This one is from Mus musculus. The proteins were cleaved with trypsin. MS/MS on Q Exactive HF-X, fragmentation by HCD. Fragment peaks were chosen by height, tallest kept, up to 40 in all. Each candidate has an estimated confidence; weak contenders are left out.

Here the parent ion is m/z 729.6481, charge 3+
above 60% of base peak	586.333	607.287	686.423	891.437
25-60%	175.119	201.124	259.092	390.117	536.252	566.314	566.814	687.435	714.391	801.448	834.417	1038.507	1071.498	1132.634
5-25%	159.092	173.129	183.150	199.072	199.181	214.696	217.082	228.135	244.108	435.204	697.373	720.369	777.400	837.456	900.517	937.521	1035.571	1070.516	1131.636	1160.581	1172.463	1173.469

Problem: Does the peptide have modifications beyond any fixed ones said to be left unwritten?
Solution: No.

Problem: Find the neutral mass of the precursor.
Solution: 2185.922 Da, calculated as (m/z − 1.00728) × 3.

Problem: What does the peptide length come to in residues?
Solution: 20 residues long.

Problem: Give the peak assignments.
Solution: imm W = 159.092, y1 = 175.119, int. GGI = 228.135, b2 = 244.108, y3 = 435.204, y4 = 536.252, y5 = 607.287, y6 = 720.369, y7 = 777.400, y8 = 834.417, y9 = 891.437, y10 = 1038.507

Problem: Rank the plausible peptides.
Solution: GWSESEQSEEFGGGIATMER (99%)